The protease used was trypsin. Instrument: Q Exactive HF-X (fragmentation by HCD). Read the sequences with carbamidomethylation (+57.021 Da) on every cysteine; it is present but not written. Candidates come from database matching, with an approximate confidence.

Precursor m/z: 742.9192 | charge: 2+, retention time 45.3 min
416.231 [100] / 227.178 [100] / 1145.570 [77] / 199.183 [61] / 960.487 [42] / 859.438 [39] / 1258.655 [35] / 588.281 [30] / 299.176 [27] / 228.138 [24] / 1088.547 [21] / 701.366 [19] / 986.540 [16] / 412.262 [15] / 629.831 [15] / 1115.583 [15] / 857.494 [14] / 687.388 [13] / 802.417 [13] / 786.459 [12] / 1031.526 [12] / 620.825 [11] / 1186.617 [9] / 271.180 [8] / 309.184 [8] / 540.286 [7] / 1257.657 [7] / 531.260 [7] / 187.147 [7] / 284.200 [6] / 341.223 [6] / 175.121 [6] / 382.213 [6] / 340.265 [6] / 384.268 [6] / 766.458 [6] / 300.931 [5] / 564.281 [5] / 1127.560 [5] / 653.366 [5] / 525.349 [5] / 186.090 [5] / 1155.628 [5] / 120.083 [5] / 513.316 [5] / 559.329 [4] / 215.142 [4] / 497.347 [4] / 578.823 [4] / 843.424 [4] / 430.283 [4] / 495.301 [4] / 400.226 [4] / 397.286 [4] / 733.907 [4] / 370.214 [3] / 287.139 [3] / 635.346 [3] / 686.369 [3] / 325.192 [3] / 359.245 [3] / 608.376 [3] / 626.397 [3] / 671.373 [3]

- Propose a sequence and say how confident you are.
  ILIGGATGTIGDPSGR
P(correct): 99%
Next best: n/a

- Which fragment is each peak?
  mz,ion
175.121,y1
416.231,y4
531.260,y5
588.281,y6
701.366,y7
802.417,y8
859.438,y9
960.487,y10
1031.526,y11
1088.547,y12
1145.570,y13
1258.655,y14
629.831,y14^2
686.369,y15^2
227.178,b2
340.265,b3
397.286,b4
525.349,b6
626.397,b7
1127.560,y13-18
564.281,y13-18^2
620.825,y14-18^2
766.458,b9-18
199.183,a2
733.907,p-18^2
186.090,int(GGA)
187.147,int(TI-28)
215.142,int(TI)
228.138,int(IGG)
284.200,int(LIG)
287.139,int(GGAT)
299.176,int(IGGA)
341.223,int(LIGG)

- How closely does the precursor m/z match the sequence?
  Theoretical m/z = 742.9070, thus error = +16.4 ppm.